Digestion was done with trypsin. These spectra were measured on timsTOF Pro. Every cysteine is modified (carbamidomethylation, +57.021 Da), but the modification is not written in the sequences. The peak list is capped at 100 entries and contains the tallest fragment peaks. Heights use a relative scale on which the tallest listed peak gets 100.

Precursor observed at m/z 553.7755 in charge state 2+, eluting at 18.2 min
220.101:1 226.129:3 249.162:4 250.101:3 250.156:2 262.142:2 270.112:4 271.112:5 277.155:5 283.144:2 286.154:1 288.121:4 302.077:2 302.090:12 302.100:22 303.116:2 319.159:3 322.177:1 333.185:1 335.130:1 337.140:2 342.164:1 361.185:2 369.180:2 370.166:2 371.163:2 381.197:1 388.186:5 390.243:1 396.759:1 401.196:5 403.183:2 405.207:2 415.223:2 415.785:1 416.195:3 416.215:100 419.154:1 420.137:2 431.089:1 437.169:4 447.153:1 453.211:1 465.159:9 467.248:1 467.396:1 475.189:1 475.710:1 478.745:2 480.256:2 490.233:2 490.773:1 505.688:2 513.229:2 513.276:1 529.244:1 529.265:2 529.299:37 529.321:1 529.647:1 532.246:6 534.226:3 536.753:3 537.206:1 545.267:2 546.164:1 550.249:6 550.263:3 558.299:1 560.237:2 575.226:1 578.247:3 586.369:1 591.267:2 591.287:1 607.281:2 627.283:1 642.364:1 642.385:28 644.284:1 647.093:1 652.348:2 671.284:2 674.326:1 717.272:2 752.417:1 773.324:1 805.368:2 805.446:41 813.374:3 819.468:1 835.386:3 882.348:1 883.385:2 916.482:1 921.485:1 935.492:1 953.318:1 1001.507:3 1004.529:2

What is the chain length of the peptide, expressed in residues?
10 residues.

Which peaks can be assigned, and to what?
249.162 → int(YI-CO)
262.142 → y2
277.155 → int(YI)
302.100 → b3
319.159 → y3
390.243 → int(YII)
416.215 → y4
437.169 → a4
447.153 → b4-H2O
465.159 → b4
529.299 → y5
545.267 → precursor-NH3++
550.249 → a5
560.237 → b5-H2O
578.247 → b5
642.385 → y6
805.446 → y7
916.482 → y8-H2O

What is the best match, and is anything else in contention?
DGEYIIPGDK
Est. probability: 0.99